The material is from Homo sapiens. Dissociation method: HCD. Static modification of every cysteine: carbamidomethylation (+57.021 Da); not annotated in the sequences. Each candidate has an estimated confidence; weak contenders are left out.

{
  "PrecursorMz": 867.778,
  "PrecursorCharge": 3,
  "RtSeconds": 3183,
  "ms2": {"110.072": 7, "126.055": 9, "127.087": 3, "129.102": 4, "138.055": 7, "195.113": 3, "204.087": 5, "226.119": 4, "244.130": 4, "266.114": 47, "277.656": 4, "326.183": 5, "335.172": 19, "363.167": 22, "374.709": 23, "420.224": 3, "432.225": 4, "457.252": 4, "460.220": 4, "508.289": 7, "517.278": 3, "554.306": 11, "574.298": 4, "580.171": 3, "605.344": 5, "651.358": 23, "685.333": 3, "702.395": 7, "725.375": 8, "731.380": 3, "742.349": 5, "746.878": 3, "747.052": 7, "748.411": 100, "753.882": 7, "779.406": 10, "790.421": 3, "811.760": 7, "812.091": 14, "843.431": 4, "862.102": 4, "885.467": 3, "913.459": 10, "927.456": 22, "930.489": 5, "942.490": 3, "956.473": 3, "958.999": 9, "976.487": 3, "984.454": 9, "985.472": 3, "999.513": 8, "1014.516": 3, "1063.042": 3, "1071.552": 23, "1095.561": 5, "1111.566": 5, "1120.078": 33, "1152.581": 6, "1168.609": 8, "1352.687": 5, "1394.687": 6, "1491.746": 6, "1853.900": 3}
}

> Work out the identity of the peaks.
110.07 [immonium H], 195.11 [PP internal], 226.12 [PQ internal], 266.11 [b3], 277.66 [y5++], 326.18 [y6++], 335.17 [a4], 363.17 [b4], 374.71 [y7++], 420.22 [PPPQ internal], 432.23 [a5], 457.25 [y4], 460.22 [b5], 508.29 [PPQGK internal], 517.28 [PPPPQ internal], 554.31 [y5], 574.30 [PPPPQG internal], 605.34 [PPPQGK internal], 651.36 [y6], 685.33 [b7], 725.38 [y14++], 731.38 [y7-NH3], 742.35 [b8], 748.41 [y7], 753.88 [y15++], 779.41 [y23+++], 811.76 [y24+++], 812.09 [y24+++ 13C], 862.10 [precursor-NH3+++], 885.47 [y8], 927.46 [b19++], 930.49 [y18++], 942.49 [y9], 959.00 [y19++], 999.51 [y10], 1014.52 [y20-NH3++], 1063.04 [y21-NH3++], 1071.55 [y21++], 1095.56 [b11], 1111.57 [y22-NH3++], 1120.08 [y22++], 1152.58 [b12], 1168.61 [y23++], 1352.69 [y13], 1853.90 [b19]

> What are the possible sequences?
(pyro)-QGPPPPQGKPQGPPQQGGHPPPPQGR (very high)